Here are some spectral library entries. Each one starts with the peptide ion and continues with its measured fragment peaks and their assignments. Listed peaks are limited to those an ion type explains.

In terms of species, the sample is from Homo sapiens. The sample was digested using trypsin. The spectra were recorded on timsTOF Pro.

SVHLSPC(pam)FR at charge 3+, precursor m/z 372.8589
1. 251.151,12% [int(HL)]
2. 297.147,5% [y4 2+]
3. 302.168,9% [b6-H2O 2+]
4. 305.163,12% [y2-NH3]
5. 306.158,21% [b3-H2O]
6. 322.191,56% [y2]
7. 324.168,54% [b3]
8. 338.182,18% [int(HLS)]
9. 409.258,6% [a4]
10. 435.237,5% [int(HLSP)]
11. 437.255,19% [b4]
12. 479.207,10% [y3-NH3]
13. 496.234,100% [y3]
14. 506.265,9% [y8-H2O 2+]
15. 506.276,15% [b5-H2O]
16. 524.283,23% [b5]
17. 576.253,7% [y4-NH3]
18. 593.288,49% [y4]
19. 680.323,7% [y5]
20. 775.393,6% [y6-H2O]
21. 793.402,18% [y6]
Confidence: 99%

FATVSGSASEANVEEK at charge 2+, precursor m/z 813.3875
1. 288.157,9% [int(TVS)]
2. 302.152,33% [b3-H2O]
3. 320.163,29% [b3]
4. 401.220,34% [b4-H2O]
5. 405.200,22% [y3]
6. 488.250,19% [b5-H2O]
7. 504.268,8% [y4]
8. 506.259,12% [b5]
9. 563.279,8% [b6]
10. 604.276,12% [y12 2+]
11. 618.308,17% [y5]
12. 632.313,6% [b7-H2O]
13. 653.813,7% [y13 2+]
14. 689.346,24% [y6]
15. 695.331,7% [y14-H2O 2+]
16. 703.342,23% [b8-H2O]
17. 704.332,27% [y14 2+]
18. 721.351,11% [b8]
19. 730.847,6% [y15-H2O 2+]
20. 804.379,16% [parent-H2O 2+]
21. 818.395,12% [y7]
22. 905.419,48% [y8]
23. 976.451,35% [y9]
24. 1063.484,20% [y10]
25. 1120.511,59% [y11]
26. 1190.529,10% [y12-NH3]
27. 1207.541,100% [y12]
28. 1306.611,10% [y13]
29. 1407.650,7% [y14]
Confidence: 99%